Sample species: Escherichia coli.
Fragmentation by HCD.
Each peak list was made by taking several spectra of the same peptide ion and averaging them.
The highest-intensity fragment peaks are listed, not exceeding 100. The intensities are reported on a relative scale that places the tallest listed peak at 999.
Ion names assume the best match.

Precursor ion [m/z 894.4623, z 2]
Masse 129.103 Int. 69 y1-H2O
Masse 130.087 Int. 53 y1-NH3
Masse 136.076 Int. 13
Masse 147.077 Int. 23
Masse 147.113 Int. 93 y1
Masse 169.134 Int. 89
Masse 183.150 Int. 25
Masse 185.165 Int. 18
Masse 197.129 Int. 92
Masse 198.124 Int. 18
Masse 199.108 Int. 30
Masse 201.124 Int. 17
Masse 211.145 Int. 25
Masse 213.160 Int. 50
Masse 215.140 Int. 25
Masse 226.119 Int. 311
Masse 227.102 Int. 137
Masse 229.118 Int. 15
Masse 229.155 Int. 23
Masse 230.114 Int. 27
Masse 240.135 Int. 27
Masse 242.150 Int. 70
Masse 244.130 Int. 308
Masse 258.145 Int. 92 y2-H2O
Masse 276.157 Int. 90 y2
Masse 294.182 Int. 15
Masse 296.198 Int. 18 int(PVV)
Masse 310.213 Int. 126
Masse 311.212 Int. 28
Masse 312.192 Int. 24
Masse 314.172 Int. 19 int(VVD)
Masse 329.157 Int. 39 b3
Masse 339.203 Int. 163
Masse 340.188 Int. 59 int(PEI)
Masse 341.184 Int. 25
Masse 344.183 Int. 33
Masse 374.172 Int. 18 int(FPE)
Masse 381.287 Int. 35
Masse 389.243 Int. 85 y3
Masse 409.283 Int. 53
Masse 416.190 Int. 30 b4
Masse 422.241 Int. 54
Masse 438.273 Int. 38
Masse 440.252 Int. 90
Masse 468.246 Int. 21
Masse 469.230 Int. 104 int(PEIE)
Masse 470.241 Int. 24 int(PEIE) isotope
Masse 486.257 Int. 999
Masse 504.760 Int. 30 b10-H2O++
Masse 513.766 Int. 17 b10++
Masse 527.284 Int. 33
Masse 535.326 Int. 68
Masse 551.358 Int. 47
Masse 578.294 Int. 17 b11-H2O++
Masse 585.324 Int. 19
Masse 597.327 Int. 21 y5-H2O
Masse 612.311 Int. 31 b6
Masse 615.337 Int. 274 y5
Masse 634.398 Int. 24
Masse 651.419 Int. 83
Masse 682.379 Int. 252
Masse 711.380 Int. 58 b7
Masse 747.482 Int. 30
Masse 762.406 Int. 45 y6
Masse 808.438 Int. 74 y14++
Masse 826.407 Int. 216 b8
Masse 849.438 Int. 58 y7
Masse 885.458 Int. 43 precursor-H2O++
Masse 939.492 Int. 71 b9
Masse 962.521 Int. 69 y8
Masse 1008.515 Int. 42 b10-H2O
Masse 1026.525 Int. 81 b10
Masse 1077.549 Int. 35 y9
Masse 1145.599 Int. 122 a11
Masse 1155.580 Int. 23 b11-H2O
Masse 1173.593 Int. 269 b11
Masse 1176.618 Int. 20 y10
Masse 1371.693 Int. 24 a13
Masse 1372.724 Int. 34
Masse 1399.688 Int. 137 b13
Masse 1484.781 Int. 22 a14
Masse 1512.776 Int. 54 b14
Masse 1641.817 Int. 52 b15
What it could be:
  GDRSPVVDISFPEIEK [confident, 99%]
Chemical formula: C79H126N20O27
Share of listed intensity explained: 43%
Bond coverage: 12 of 15
Protein: tRNA-2-methylthio-N(6)-dimethylallyladenosine synthase (miaB, P0AEI1)
Protein positions: 120-135
Order not shown by the fragments: G1-D2, P5-V6, P12-E13